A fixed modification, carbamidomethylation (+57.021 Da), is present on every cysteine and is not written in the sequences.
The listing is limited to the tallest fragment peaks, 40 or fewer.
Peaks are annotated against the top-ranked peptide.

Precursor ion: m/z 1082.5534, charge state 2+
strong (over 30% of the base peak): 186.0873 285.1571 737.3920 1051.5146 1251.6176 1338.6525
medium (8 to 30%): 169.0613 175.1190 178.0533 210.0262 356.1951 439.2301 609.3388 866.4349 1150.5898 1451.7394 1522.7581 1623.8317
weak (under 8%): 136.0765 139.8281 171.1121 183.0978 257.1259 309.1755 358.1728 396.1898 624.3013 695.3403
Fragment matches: {"y10": 1051.5146, "y13": 1338.6525, "b2": 186.0873, "y12": 1251.6176, "b3": 285.1571, "y7": 737.3920, "y15": 1522.7581, "y16": 1623.8317, "y11": 1150.5898, "y8": 866.4349, "y5": 609.3388, "y14": 1451.7394, "y3": 439.2301, "b2-17": 169.0613, "y1": 175.1190, "b4": 356.1951, "AGQT internal": 358.1728, "b8-18": 695.3403, "b7-18": 624.3013, "VA internal": 171.1121, "AGQ internal": 257.1259, "Y immonium": 136.0765, "b5-17": 396.1898}
Candidates, best first:
  GQVAGQTALSTVGQEGAGLTYR - almost certain
Precursor error: +0.1 ppm; Explained intensity: 92%; Backbone bonds with an ion: 15 of 21; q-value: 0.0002; Measured neutral mass: 2163.092 Da; Order not shown by the fragments: G1-Q2, G5-Q6, G13-Q14, G16-A17, G18-L19, T20-Y21

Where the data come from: Digestion was done with trypsin. MS used: Orbitrap Fusion. Fragment peaks have been charge-reduced to 1+ wherever their charge could be determined.